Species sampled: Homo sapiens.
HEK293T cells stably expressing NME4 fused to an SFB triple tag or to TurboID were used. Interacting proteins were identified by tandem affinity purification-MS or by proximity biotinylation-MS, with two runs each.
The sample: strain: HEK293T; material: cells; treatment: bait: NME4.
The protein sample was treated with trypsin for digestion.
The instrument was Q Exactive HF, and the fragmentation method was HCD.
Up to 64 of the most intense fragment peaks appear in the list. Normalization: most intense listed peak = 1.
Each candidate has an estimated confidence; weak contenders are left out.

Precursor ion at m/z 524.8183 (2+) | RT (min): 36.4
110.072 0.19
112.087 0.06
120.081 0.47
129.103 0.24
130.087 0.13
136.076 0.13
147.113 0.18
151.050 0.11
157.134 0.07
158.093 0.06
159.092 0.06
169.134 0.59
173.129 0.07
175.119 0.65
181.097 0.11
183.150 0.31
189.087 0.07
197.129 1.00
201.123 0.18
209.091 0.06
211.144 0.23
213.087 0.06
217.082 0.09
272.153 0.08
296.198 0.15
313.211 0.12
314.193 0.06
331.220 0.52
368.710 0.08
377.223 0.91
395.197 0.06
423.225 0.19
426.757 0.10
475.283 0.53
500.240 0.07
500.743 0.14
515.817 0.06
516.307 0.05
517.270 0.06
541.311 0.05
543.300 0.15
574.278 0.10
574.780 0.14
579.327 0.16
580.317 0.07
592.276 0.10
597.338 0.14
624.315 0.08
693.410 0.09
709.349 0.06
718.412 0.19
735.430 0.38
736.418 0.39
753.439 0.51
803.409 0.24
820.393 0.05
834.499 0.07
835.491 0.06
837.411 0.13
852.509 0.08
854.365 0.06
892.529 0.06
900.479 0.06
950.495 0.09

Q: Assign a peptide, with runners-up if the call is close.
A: VPVPLPDRR
Probability correct: 99%

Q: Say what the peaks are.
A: 112.087 (R-17 immonium) | 158.093 (y1-17) | 169.134 (a2) | 175.119 (y1) | 183.150 (int(PL-28)) | 197.129 (b2) | 211.144 (int(PL)) | 213.087 (int(PD)) | 272.153 (y4^2+) | 296.198 (b3) | 313.211 (y2-18) | 314.193 (y2-17) | 331.220 (y2) | 368.710 (y6-17^2+) | 377.223 (y6^2+) | 423.225 (int(PLPD)) | 426.757 (y7^2+) | 475.283 (y8^2+) | 515.817 (prec-18^2+) | 516.307 (prec-17^2+) | 543.300 (y4) | 579.327 (int(PLPDR)) | 718.412 (b7) | 735.430 (y6-18) | 736.418 (y6-17) | 753.439 (y6) | 834.499 (y7-18) | 852.509 (y7)

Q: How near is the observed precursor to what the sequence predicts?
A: m/z (calc) = 524.8167; error = +3.0 ppm.

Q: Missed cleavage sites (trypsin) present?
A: 1 missed, following R8.

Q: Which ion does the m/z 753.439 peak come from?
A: The signal at m/z 753.439 corresponds to y6, namely the last 6 residues (PLPDRR), charge 1+.

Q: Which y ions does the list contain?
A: y1, y2, y4, y6, y7 and y8.